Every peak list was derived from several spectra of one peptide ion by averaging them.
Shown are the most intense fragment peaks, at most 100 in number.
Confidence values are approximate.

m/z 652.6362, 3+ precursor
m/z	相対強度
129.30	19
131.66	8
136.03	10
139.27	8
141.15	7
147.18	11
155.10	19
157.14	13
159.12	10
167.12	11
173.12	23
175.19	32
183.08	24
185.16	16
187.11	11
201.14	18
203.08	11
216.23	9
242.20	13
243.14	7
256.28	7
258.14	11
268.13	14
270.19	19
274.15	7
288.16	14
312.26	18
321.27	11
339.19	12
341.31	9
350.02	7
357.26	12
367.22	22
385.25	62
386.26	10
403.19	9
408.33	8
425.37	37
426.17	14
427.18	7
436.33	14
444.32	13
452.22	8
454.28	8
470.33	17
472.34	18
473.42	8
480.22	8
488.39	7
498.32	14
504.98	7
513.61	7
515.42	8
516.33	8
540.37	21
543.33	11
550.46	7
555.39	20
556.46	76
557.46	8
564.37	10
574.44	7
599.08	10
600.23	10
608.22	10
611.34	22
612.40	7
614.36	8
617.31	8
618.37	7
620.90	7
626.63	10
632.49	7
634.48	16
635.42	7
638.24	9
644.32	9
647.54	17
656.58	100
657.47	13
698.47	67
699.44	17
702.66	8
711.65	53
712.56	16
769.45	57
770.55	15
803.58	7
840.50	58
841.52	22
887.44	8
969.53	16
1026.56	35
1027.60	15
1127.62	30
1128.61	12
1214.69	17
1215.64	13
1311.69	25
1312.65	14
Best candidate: EASDLQ(+0.98)PSTGEAASADIHR 99%
PTMs: deamidation on Q6
Share of listed intensity explained: 53%
Order not fixed by the main ion series: E1-A2
Marked peaks:
| m/z | ion |
|---|---|
| 656.58 | y13^2+ |
| 698.47 | y6 |
| 385.25 | b4-H2O or y7^2+ |
| 840.50 | y8 |
| 769.45 | y7 |
| 425.37 | y3 |
| 1026.56 | y10 |
| 175.19 | y1 |
| 1127.62 | y11 |
| 1311.69 | y13 |
| 173.12 | a2 |
| 611.34 | y5 |
| 841.52 | y8 13C |
| 540.37 | y4 |
| 270.19 | b3-H2O |
| 201.14 | b2 |
| 312.26 | y2 |
| 1214.69 | y12 |
| 699.44 | y6 13C |
| 969.53 | y9 |
| 1027.60 | y10 13C |
| 770.55 | y7 13C |
| 426.17 | y3 13C |
| 1312.65 | y13 13C |
| 498.32 | b5-H2O |
| 288.16 | b3 |
| 1215.64 | y12 13C |
| 1128.61 | y11 13C |
| 564.37 | y11^2+ |
| 403.19 | b4 |
| 516.33 | b5 |
| 408.33 | y3-NH3 |
| 617.31 | a6 |
| 504.98 | y10-H2O^2+ |
| 612.40 | y5 13C |
| 620.90 | b13-H2O^2+ |
| 488.39 | a5 |
| 350.02 | y6^2+ |

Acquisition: The sample was taken from Zea mays. Ions fragmented via HCD. Fragment tolerance: 0.5 m/z.